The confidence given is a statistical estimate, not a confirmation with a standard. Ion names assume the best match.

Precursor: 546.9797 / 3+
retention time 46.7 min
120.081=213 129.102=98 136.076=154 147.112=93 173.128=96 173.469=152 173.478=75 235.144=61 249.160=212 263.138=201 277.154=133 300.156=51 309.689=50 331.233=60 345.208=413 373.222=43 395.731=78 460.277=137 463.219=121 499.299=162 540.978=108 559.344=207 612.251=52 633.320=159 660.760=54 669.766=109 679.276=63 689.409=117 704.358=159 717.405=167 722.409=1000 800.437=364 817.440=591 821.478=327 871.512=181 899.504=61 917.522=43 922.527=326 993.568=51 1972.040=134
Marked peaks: y1 (147.11); y3 (331.23); y4 (460.28); y5 (559.34); y6 (722.41); y7 (821.48); y8 (922.53); y9 (993.57); b4 (499.30); b6 (717.41); b8 (917.52); y1-H2O (129.10); b2-NH3^2+ (120.08); b7-H2O (800.44); b8-H2O (899.50); a6 (689.41); precursor-H2O^3+ (540.98); int(VY-CO) (235.14); int(VY) (263.14); int(VEA) (300.16); int(YVEA) (463.22); Imm-Y (136.08)
Candidates, best first:
1) RVKDFATVYVEAIK, confident, 99%
Modifications: none
Calculated mass: 1637.9141 Da
Precursor mass error: +1.9 ppm
Share of listed intensity explained: 60%
Bonds covered: 9 of 13
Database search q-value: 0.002
Protein: Apolipoprotein A-I (APOA1, P15497)
Protein positions: 33-46
Order not fixed by the main ion series: R1-D4, A12-I13

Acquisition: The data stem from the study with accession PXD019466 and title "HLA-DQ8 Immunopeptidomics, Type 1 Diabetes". The sample was sourced from Homo sapiens. Proteolytic digestion was not part of the sample preparation. MS/MS acquired on Orbitrap Fusion.